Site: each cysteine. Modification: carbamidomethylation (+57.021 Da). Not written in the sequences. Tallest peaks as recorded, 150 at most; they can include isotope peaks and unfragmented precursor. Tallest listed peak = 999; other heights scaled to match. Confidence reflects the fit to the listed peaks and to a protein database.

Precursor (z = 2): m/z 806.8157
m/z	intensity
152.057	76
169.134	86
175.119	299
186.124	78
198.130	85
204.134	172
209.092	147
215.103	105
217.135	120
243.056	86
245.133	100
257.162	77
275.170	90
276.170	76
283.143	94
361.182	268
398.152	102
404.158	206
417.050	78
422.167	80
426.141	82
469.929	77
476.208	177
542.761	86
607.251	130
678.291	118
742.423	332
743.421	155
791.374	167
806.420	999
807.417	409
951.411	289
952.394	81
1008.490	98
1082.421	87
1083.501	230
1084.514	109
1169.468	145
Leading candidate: EPGCSMCLAMN[Deamidated]ADR
Match confidence: 0.99
Modified residues: deamidation on N11; Formula: C61H101N19O24S4; Monoisotopic mass: 1611.6150 Da; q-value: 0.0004; Protein match: 3-isopropylmalate dehydratase large subunit (leuC, Q1LKH4); Species: Cupriavidus metallidurans; Measured neutral mass: 1611.617 Da; Stretches of unproven order: E1-C4, A12-D13
Peak identities: y_1 = 175.12; y_3 = 361.18; y_4 = 476.21; y_5 = 607.25; y_6 = 678.29; y_7 = 791.37; y_8 = 951.41; y_9 = 1082.42; y_10 = 1169.47; b_2-H2O = 209.09; b_4-H2O = 426.14

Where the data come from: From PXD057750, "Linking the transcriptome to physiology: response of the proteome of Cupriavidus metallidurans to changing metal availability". The sample material stems from Cupriavidus metallidurans CH34. Ultrasonication, ultracentrifugation into soluble and membrane fractions, SP3 digestion with trypsin/Lys-C, C18 cleanup; 180 min nanoLC gradient, Orbitrap Exploris 480 with FAIMS, label-free. Sample conditions: medium: Tris-buffered mineral salt medium with sodium gluconate. Peptides were produced with trypsin as the protease. Spectra from Orbitrap Exploris 480, fragmentation method HCD.